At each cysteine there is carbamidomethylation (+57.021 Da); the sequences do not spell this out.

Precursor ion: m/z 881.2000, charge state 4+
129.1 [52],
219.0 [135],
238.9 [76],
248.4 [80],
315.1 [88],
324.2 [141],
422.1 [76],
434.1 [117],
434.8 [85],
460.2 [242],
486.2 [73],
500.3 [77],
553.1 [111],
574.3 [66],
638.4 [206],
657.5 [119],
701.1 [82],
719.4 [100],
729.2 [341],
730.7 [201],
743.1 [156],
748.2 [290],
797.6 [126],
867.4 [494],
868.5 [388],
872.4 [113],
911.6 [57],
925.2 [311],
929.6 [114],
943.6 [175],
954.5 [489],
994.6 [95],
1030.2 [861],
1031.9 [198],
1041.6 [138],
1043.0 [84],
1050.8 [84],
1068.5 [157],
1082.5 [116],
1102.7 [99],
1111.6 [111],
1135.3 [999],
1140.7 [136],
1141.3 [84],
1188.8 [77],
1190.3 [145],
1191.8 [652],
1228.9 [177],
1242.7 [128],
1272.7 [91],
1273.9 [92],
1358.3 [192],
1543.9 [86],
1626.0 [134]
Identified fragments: y5 657.5, y7 +PL 867.4, y7++ 434.1, y8 +S 954.5, y9 +S 1041.6, y10 +V 1140.7, b6 729.2, b10 1188.8, b18++ 1030.2, b19+++ +P 719.4, b20++ +I 1135.3, b21++ +I 1191.8
Plausible peptides:
#1 KEENDIPSCDLSGFVRPNPIIVSSPLSTFFR (fairly confident)
Mods: only the fixed ones
Formula: C157H245N41O49S
Calculated mass: 3520.7661 Da
Mass error: +1.4 ppm
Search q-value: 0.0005
Protein: Teneurin-3 (TENM3, Q9P273)
Protein positions: 946-976
Order not fixed by the main ion series: K1-I6, P7-D10, L11-N18, P25-L26, S27-R31

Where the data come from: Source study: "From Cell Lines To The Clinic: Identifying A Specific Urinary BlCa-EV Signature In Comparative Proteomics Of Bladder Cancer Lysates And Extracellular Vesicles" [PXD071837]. Sample species: Homo sapiens. Protease used: trypsin. Peptides were fragmented with HCD and the spectra were recorded on Orbitrap Eclipse. MS2 resolution: low (0.5 m/z tolerance).